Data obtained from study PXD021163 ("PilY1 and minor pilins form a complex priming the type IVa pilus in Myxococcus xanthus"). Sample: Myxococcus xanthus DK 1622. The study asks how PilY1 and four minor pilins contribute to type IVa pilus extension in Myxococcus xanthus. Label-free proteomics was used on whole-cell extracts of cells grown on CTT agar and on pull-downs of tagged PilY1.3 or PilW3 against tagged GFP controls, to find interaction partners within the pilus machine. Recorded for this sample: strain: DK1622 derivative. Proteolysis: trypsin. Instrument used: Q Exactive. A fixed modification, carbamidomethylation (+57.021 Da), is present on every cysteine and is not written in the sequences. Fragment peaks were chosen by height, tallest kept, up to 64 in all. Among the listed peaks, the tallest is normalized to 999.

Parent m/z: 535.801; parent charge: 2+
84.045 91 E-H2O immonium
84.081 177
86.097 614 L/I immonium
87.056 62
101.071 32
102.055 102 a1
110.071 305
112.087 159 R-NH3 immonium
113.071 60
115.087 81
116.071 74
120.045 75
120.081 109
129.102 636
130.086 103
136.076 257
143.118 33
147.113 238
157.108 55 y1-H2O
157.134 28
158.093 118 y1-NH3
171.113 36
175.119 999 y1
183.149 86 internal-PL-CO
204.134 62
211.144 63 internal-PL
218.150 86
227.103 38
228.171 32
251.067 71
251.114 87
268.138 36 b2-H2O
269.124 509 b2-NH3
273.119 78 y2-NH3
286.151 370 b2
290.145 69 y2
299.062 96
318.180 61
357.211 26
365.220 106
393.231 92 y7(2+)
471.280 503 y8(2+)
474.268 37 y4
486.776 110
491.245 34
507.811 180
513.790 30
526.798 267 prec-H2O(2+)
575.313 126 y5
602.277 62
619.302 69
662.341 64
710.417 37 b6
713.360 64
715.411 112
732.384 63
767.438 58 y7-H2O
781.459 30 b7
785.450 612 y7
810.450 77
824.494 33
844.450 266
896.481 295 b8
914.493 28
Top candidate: ERPLTLADR (very high)
PTMs: none; Formula: C45H79N15O15; Intensity explained: 56%; Bonds covered: 7 of 8; Species: Myxococcus xanthus; Order not shown by the fragments: P3-L4